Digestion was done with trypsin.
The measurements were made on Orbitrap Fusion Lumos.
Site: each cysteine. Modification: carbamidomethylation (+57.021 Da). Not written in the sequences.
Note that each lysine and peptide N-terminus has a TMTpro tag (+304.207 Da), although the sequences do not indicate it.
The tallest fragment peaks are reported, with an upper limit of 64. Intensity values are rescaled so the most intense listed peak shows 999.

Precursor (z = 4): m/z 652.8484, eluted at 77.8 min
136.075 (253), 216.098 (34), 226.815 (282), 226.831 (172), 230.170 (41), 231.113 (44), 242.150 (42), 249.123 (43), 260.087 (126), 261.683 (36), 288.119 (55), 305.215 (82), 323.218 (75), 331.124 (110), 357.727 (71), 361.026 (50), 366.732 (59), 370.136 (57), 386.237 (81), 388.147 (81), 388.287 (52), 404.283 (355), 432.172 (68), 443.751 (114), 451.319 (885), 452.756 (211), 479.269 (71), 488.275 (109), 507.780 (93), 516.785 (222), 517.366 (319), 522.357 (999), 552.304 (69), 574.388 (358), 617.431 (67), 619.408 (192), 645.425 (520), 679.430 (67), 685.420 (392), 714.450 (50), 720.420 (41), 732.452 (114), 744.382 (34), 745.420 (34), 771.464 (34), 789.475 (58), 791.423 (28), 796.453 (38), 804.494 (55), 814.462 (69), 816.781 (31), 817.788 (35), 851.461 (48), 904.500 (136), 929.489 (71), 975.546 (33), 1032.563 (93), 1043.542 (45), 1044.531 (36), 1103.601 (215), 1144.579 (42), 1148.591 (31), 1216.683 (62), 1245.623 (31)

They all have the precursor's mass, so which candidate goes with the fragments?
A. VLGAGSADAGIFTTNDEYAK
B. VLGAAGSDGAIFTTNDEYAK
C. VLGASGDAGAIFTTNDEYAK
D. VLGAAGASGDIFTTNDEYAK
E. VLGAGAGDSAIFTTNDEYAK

C

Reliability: 99%
Fragment matches: 136.075 is Imm-Y, 216.098 is TN internal, 231.113 is FT-H2O internal, 242.150 is LGA internal, 249.123 is FT internal, 260.087 is SGD internal, 261.683 is y2^2, 305.215 is intact tag, 331.124 is TND internal, 404.283 is b1, 432.172 is TTND internal, 451.319 is y1, 517.366 is b2, 522.357 is y2, 574.388 is b3, 617.431 is a4, 645.425 is b4, 685.420 is y3, 714.450 is b5-H2O, 732.452 is b5, 744.382 is y10-H2O^2, 771.464 is b6-H2O, 789.475 is b6, 796.453 is y4-H2O, 814.462 is y4, 904.500 is b7, 929.489 is y5, 975.546 is b8, 1032.563 is b9, 1103.601 is b10, 1144.579 is y7, 1216.683 is b11, 1245.623 is y8